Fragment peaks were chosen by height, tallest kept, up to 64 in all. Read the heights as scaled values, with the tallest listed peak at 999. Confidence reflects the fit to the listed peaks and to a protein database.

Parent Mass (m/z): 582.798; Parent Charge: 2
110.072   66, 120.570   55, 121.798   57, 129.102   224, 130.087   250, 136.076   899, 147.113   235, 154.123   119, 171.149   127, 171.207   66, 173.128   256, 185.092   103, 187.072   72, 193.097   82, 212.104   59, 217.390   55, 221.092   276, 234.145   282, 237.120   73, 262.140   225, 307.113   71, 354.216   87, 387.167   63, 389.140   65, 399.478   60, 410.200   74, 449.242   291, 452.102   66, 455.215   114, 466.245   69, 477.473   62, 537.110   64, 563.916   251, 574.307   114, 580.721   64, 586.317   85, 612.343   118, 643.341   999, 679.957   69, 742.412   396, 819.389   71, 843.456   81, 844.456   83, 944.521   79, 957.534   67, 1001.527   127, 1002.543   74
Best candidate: YGTTVGPNIDK (0.99)
Modifications: none; Protein match: Membrane protein (CD630_05300, Q188X5); Species: Clostridioides difficile; Precursor neutral mass: 1163.581 Da; Order not shown by the fragments: P7-I9
Fragment assignments:
129.10	y1-H2O
130.09	y1-NH3
136.08	Y immonium
147.11	y1
193.10	a2
212.10	int. PN
221.09	b2
262.14	y2
586.32	y5
643.34	y6
742.41	y7
843.46	y8
844.46	y8 isotope
1001.53	y10

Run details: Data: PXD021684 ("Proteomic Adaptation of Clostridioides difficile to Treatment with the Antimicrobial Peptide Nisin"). Organism(s): Clostridioides difficile 630. Conditions of this sample: strain: 630Δerm; genotype: wild type; material: cells; medium: brain heart infusion; treatment: none (control, before nisin); time: 0 min; extract: membrane fraction; method: Q Exactive, top10 DDA. The protease used was trypsin. Acquired with HCD fragmentation.